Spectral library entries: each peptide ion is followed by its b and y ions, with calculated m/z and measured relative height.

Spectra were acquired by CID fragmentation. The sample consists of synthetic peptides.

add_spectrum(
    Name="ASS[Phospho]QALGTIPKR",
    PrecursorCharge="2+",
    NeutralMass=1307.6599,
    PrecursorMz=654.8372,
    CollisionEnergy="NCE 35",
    peaks={303.21: (1, "y2+"), 392.76: (5, "y7++"), 400.27: (69, "y3+"), 428.27: (3, "y8++"), 454.13: (2, "b4+"), 492.30: (100, "y9++"), 513.35: (20, "y4+"), 525.17: (4, "b5+"), 575.80: (21, "y10++"), 614.40: (15, "y5+"), 619.32: (5, "y11++"), 638.25: (3, "b6+"), 671.42: (53, "y6+"), 784.50: (28, "y7+"), 796.32: (2, "b8+"), 855.54: (13, "y8+"), 909.41: (3, "b9+"), 983.60: (30, "y9+")}
)

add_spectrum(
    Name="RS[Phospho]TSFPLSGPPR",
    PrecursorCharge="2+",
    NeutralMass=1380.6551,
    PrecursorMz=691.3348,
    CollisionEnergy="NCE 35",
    peaks={272.17: (5, "y2+"), 313.68: (2, "y6++"), 324.11: (17, "b2+"), 369.22: (20, "y3+"), 378.66: (2, "b6++"), 425.15: (2, "b3+"), 426.25: (24, "y4+"), 435.20: (2, "b7++"), 435.75: (1, "y8++"), 478.72: (6, "b8++"), 507.23: (3, "b9++"), 512.19: (6, "b4+"), 513.28: (26, "y5+"), 555.75: (4, "b10++"), 604.28: (17, "b11++"), 613.28: (8, "y11++"), 626.36: (17, "y6+"), 659.25: (100, "b5+"), 723.41: (90, "y7+"), 756.31: (4, "b6+"), 869.39: (17, "b7+"), 870.48: (28, "y8+"), 956.42: (4, "b8+"), 957.52: (12, "y9+"), 1013.45: (7, "b9+"), 1058.56: (30, "y10+"), 1110.50: (3, "b10+"), 1207.55: (7, "b11+"), 1225.56: (6, "y11+")}
)

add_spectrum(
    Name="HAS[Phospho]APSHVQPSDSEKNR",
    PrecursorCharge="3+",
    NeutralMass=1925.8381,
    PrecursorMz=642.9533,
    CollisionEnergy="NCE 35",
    peaks={209.10: (18, "b2+"), 289.16: (2, "y2+"), 317.17: (1, "y5++"), 374.68: (1, "y6++"), 376.10: (13, "b3+"), 384.64: (42, "b7++"), 417.26: (9, "y3+"), 418.20: (5, "y7++"), 434.18: (27, "b8++"), 447.14: (3, "b4+"), 466.73: (34, "y8++"), 498.21: (73, "b9++"), 530.75: (10, "y9++"), 544.19: (2, "b5+"), 546.30: (7, "y4+"), 546.73: (6, "b10++"), 580.29: (24, "y10++"), 590.25: (11, "b11++"), 631.22: (24, "b6+"), 633.33: (45, "y5+"), 647.76: (1, "b12++"), 691.28: (7, "b13++"), 692.33: (6, "y12++"), 740.86: (40, "y13++"), 748.36: (7, "y6+"), 755.80: (2, "b14++"), 768.28: (14, "b7+"), 776.38: (37, "y14++"), 819.85: (12, "b15++"), 835.39: (5, "y7+"), 859.88: (29, "y15++"), 867.35: (11, "b8+"), 895.40: (3, "y16++"), 932.44: (100, "y8+"), 995.41: (6, "b9+"), 1060.50: (11, "y9+"), 1159.57: (3, "y10+")}
)

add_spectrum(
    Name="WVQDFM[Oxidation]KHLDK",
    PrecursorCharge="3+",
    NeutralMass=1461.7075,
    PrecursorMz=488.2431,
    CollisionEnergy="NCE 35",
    peaks={147.11: (4, "y1+"), 256.64: (4, "y4++"), 262.14: (2, "y2+"), 286.15: (11, "b2+"), 375.22: (4, "y3+"), 394.21: (1, "y6++"), 414.21: (4, "b3+"), 467.74: (23, "y7++"), 476.22: (19, "b7++"), 512.28: (7, "y4+"), 525.26: (12, "y8++"), 529.24: (4, "b4+"), 544.75: (2, "b8++"), 589.29: (100, "y9++"), 601.29: (2, "b9++"), 638.82: (54, "y10++"), 640.38: (6, "y5+"), 658.81: (34, "b10++")}
)

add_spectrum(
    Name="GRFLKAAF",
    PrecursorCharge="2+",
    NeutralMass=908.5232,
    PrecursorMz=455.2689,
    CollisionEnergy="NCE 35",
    peaks={166.09: (26, "y1+"), 214.13: (3, "b2+"), 237.12: (19, "y2+"), 237.64: (2, "b4++"), 301.69: (4, "b5++"), 308.16: (3, "y3+"), 337.21: (34, "b6++"), 361.20: (3, "b3+"), 372.73: (100, "b7++"), 426.76: (2, "y7++"), 436.26: (6, "y4+"), 474.28: (25, "b4+"), 602.38: (47, "b5+"), 673.41: (30, "b6+"), 696.41: (4, "y6+"), 744.45: (10, "b7+")}
)

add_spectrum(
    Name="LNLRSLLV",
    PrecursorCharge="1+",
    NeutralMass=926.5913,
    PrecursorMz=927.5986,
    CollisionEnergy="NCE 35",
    peaks={341.22: (6, "b3+"), 431.29: (2, "y4+"), 497.32: (41, "b4+"), 584.35: (16, "b5+"), 587.39: (7, "y5+"), 697.44: (20, "b6+"), 700.47: (13, "y6+"), 810.52: (100, "b7+"), 814.51: (4, "y7+")}
)

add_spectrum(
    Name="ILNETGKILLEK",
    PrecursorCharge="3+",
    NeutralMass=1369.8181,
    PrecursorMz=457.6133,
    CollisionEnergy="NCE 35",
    peaks={147.11: (3, "y1+"), 227.18: (32, "b2+"), 251.67: (2, "y4++"), 276.16: (8, "y2+"), 308.21: (3, "y5++"), 378.72: (9, "b7++"), 389.24: (27, "y3+"), 400.77: (6, "y7++"), 435.26: (7, "b8++"), 451.29: (9, "y8++"), 470.26: (1, "b4+"), 491.80: (6, "b9++"), 502.32: (31, "y4+"), 515.81: (5, "y9++"), 548.34: (3, "b10++"), 571.31: (2, "b5+"), 572.83: (100, "y10++"), 612.86: (3, "b11++"), 615.41: (24, "y5+"), 628.33: (2, "b6+"), 629.37: (72, "y11++"), 756.43: (7, "b7+"), 800.52: (2, "y7+"), 869.51: (5, "b8+"), 982.59: (3, "b9+")}
)

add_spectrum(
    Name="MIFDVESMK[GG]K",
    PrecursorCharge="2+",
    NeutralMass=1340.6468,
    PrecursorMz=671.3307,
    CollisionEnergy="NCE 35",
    peaks={245.13: (21, "b2+"), 368.69: (4, "y5++"), 389.25: (32, "y2+"), 392.20: (23, "b3+"), 418.22: (6, "y6++"), 475.73: (10, "y7++"), 507.23: (69, "b4+"), 520.29: (24, "y3+"), 549.27: (55, "y8++"), 598.28: (8, "b9++"), 605.81: (40, "y9++"), 606.30: (57, "b5+"), 607.32: (92, "y4+"), 735.34: (19, "b6+"), 736.37: (100, "y5+"), 822.37: (17, "b7+"), 835.43: (30, "y6+"), 950.46: (32, "y7+"), 953.41: (23, "b8+"), 1097.53: (79, "y8+"), 1195.55: (9, "b9+")}
)

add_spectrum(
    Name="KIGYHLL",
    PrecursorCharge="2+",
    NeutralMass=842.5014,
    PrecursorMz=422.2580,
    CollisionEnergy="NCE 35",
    peaks={132.10: (5, "y1+"), 242.19: (8, "b2+"), 245.19: (28, "y2+"), 299.21: (2, "b3+"), 300.17: (41, "b5++"), 356.71: (91, "b6++"), 358.21: (9, "y6++"), 382.24: (12, "y3+"), 462.27: (14, "b4+"), 545.31: (2, "y4+"), 599.33: (100, "b5+"), 602.33: (78, "y5+"), 712.41: (16, "b6+"), 715.41: (83, "y6+")}
)

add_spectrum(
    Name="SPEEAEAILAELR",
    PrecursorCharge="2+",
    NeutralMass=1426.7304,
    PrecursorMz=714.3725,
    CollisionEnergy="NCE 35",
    peaks={288.20: (35, "y2+"), 314.13: (7, "b3+"), 357.73: (5, "y6++"), 417.25: (38, "y3+"), 443.18: (27, "b4+"), 457.77: (2, "y8++"), 488.28: (87, "y4+"), 493.29: (4, "y9++"), 514.21: (20, "b5+"), 557.81: (11, "y10++"), 601.37: (100, "y5+"), 622.33: (11, "y11++"), 643.26: (45, "b6+"), 670.86: (49, "y12++"), 785.49: (51, "y7+"), 827.38: (51, "b8+"), 914.53: (44, "y8+"), 940.46: (40, "b9+"), 985.57: (40, "y9+"), 1011.50: (25, "b10+"), 1114.61: (18, "y10+"), 1140.54: (13, "b11+"), 1243.65: (7, "y11+"), 1253.63: (11, "b12+")}
)

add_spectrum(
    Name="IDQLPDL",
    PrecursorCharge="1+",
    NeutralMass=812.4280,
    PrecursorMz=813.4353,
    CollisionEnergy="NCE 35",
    peaks={344.18: (58, "y3+"), 357.18: (68, "b3+"), 457.27: (13, "y4+"), 470.26: (100, "b4+"), 567.31: (10, "b5+"), 585.32: (6, "y5+"), 682.34: (25, "b6+"), 700.35: (4, "y6+")}
)

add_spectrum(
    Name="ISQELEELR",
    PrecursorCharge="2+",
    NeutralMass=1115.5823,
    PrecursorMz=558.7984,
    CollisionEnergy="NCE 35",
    peaks={175.12: (8, "y1+"), 201.12: (7, "b2+"), 288.20: (25, "y2+"), 329.18: (4, "b3+"), 330.19: (5, "y5++"), 417.25: (40, "y3+"), 458.22: (100, "b4+"), 502.26: (31, "y8++"), 546.29: (42, "y4+"), 571.31: (17, "b5+"), 659.37: (61, "y5+"), 700.35: (11, "b6+"), 788.41: (65, "y6+"), 829.39: (11, "b7+"), 916.47: (38, "y7+"), 942.48: (12, "b8+"), 1003.51: (30, "y8+")}
)

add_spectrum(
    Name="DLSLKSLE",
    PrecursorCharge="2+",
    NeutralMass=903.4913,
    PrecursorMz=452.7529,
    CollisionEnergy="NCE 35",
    peaks={148.06: (6, "y1+"), 229.12: (35, "b2+"), 261.14: (2, "y2+"), 316.15: (11, "b3+"), 322.68: (1, "b6++"), 338.70: (2, "y6++"), 348.18: (2, "y3+"), 395.24: (2, "y7++"), 429.23: (4, "b4+"), 476.27: (12, "y4+"), 557.33: (2, "b5+"), 589.36: (16, "y5+"), 644.36: (4, "b6+"), 676.39: (100, "y6+"), 757.45: (15, "b7+")}
)